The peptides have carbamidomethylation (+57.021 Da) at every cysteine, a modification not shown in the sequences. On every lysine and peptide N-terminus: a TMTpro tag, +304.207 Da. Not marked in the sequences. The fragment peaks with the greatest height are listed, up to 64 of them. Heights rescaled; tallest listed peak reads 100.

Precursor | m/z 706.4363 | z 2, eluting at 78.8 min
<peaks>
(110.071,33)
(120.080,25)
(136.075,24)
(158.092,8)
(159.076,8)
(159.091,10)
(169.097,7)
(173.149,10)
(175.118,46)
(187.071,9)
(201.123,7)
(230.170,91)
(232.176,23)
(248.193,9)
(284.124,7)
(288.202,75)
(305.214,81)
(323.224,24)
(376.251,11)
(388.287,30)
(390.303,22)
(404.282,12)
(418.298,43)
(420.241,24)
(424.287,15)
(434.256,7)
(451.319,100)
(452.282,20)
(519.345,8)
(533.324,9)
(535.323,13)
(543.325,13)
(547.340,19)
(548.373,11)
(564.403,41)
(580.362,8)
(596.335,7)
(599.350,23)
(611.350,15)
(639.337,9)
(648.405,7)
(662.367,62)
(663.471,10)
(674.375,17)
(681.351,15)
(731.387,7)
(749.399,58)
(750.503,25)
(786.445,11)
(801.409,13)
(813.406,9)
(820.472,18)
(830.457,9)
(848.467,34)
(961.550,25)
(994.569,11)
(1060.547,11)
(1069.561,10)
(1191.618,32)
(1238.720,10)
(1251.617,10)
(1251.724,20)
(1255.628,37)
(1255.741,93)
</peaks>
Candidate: LEDSVLK
Probability: 0.99
Chemical formula: C51[13C]14H112N10[15N]4O19
Intensity explained: 38%
Cleavages seen: 6 of 6
Organism: Mus musculus
Measured neutral mass: 1410.858 Da
Residues the ladder does not order: none
Peak identities:
y1 451.319
y2 564.403
y3 663.471
y4 750.503
y6 994.569
b1 418.298
b2 547.340
b3 662.367
b4 749.399
b5 848.467
b6 961.550
b4-18 731.387
b5-18 830.457
a1 390.303
a2 519.345
a5 820.472
cleaved tag 305.214

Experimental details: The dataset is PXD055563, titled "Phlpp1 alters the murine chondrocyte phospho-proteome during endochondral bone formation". The sample was obtained from Mus musculus. Enzyme: trypsin. The mass spectrometer was Orbitrap Fusion Lumos.